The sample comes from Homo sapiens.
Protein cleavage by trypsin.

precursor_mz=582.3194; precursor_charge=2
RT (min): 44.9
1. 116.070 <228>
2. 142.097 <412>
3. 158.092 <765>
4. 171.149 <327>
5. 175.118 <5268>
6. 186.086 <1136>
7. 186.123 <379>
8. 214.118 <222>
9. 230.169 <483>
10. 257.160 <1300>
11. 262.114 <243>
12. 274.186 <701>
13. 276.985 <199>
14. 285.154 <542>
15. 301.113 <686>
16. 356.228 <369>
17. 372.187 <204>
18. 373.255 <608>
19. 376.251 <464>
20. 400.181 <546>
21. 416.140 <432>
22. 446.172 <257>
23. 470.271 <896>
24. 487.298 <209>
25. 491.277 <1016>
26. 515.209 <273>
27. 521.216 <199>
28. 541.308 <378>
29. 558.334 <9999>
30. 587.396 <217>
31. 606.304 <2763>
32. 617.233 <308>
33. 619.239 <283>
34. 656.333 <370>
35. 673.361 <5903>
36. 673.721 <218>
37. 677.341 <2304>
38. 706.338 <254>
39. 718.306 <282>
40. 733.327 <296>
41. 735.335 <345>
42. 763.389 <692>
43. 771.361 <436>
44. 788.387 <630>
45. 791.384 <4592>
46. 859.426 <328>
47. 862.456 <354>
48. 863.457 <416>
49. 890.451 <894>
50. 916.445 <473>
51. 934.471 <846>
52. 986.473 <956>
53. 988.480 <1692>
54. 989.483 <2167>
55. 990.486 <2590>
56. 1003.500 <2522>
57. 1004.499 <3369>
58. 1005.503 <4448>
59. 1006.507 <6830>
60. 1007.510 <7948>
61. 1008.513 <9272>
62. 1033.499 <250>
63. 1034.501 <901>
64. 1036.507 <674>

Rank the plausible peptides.
[+304.2071]-ADDANVVR
Conf.: 99%

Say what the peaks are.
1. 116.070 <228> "none"
2. 142.097 <412> "none"
3. 158.092 <765> "y1-NH3"
4. 171.149 <327> "none"
5. 175.118 <5268> "y1"
6. 186.086 <1136> "internal AN"
7. 186.123 <379> "internal NV-CO"
8. 214.118 <222> "internal NV"
9. 230.169 <483> "none"
10. 257.160 <1300> "y2-NH3"
11. 262.114 <243> "none"
12. 274.186 <701> "y2"
13. 276.985 <199> "none"
14. 285.154 <542> "internal ANV"
15. 301.113 <686> "internal DAN"
16. 356.228 <369> "y3-NH3"
17. 372.187 <204> "none"
18. 373.255 <608> "y3"
19. 376.251 <464> "b1"
20. 400.181 <546> "internal DANV"
21. 416.140 <432> "internal DDAN"
22. 446.172 <257> "none"
23. 470.271 <896> "y4-NH3"
24. 487.298 <209> "y4"
25. 491.277 <1016> "b2"
26. 515.209 <273> "none"
27. 521.216 <199> "none"
28. 541.308 <378> "y5-NH3"
29. 558.334 <9999> "y5"
30. 587.396 <217> "none"
31. 606.304 <2763> "b3"
32. 617.233 <308> "none"
33. 619.239 <283> "none"
34. 656.333 <370> "y6-NH3"
35. 673.361 <5903> "y6"
36. 673.721 <218> "none"
37. 677.341 <2304> "b4"
38. 706.338 <254> "none"
39. 718.306 <282> "none"
40. 733.327 <296> "none"
41. 735.335 <345> "none"
42. 763.389 <692> "a5"
43. 771.361 <436> "y7-NH3"
44. 788.387 <630> "y7"
45. 791.384 <4592> "b5"
46. 859.426 <328> "none"
47. 862.456 <354> "a6"
48. 863.457 <416> "none"
49. 890.451 <894> "b6"
50. 916.445 <473> "none"
51. 934.471 <846> "none"
52. 986.473 <956> "none"
53. 988.480 <1692> "none"
54. 989.483 <2167> "none"
55. 990.486 <2590> "none"
56. 1003.500 <2522> "none"
57. 1004.499 <3369> "none"
58. 1005.503 <4448> "none"
59. 1006.507 <6830> "none"
60. 1007.510 <7948> "none"
61. 1008.513 <9272> "none"
62. 1033.499 <250> "none"
63. 1034.501 <901> "none"
64. 1036.507 <674> "none"

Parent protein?
Collagen alpha-1(I) chain (COL1A1, P02452), residues 1218 to 1225.

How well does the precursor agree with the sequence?
Using the theoretical m/z of 582.3206, one obtains an error of -2.1 ppm.

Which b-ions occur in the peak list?
b1, b2, b3, b4, b5 and b6.

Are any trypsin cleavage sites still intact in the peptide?
No missed cleavages.